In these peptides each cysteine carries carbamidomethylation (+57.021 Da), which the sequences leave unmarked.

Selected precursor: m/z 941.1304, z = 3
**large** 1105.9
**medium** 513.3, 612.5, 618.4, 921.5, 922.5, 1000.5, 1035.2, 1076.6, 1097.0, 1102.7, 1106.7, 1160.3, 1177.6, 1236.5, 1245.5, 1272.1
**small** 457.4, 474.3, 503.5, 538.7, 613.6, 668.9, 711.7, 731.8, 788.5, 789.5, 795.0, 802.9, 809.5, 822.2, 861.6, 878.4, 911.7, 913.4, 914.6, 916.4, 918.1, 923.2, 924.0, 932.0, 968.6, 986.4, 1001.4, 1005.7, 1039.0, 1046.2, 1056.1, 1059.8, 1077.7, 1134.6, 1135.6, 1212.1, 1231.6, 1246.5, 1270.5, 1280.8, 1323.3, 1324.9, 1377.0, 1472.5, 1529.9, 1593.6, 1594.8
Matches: {"VDKGLVPLVGSYDESWCQGLDGLASR": "99%"}
Modifications: only the fixed ones | Elemental formula: C123H193N33O41S | Monoisotopic mass: 2820.3752 Da | Precursor error: -2.1 ppm | Matched intensity: 53% | Bonds covered: 12 of 25 | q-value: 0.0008
Annotation: [(513.3, "b5"), (538.7, "y10^2"), (612.5, "b6"), (613.6, "b6+i"), (618.4, "y6"), (788.5, "y8"), (913.4, "y16-18^2"), (916.4, "y9"), (921.5, "b9"), (1000.5, "y18^2"), (1046.2, "b19^2"), (1076.6, "y10"), (1077.7, "y10+i"), (1102.7, "b20^2"), (1105.9, "y20^2"), (1160.3, "b21^2"), (1236.5, "b23-18^2 or b23-17^2"), (1245.5, "b23^2 or y11-17"), (1272.1, "b24-17^2 or b24-18^2"), (1280.8, "b24^2"), (1593.6, "y14")]

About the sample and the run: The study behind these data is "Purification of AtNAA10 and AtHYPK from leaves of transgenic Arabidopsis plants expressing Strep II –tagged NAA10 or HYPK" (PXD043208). Biological source: Arabidopsis thaliana. The enzyme used for digestion was trypsin. The measurements used Q Exactive HF as the mass spectrometer and CID for fragmentation. The fragment scans are low resolution (about ±0.5 m/z).